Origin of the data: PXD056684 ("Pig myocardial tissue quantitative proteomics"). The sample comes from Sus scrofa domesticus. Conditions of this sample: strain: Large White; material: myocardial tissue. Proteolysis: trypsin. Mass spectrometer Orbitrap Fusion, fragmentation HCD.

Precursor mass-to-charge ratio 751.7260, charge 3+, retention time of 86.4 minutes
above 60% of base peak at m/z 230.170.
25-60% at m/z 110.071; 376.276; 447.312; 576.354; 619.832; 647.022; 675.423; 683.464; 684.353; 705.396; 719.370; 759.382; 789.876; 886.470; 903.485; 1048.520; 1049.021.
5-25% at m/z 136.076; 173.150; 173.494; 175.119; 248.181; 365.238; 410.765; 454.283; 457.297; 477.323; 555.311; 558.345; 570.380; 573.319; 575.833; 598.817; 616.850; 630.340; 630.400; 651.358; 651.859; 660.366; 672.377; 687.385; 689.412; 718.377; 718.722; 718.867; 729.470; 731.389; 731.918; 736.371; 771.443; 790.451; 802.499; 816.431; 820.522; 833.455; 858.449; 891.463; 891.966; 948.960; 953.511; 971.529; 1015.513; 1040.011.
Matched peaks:
376.276  y1
447.312  y2
576.354  y3
675.423  y4
790.451  y5
953.511  y6
555.311  y7(2+)
619.832  y8(2+)
684.353  y9(2+)
672.377  b3
771.443  b4
886.470  b5
1015.513  b6
789.876  b10(2+)
558.345  y3-H2O
136.076  imm. Y
230.170  whole tag
Candidates, best first: {"[TMT6plex]-VDK[Succinyl]VDEERYDVEAK[TMT6plex]": "90%"}
PTMs: a TMT 6/10/11-plex tag on the N-terminus, succinylation on K3 and a TMT 6/10/11-plex tag on K14; Theoretical neutral mass: 2252.1578 Da; Mass error: -0.7 ppm; Matched intensity: 38%; Bonds covered: 11 of 13; Neutral mass: 2252.156 Da; Residues the ladder does not order: V1-K3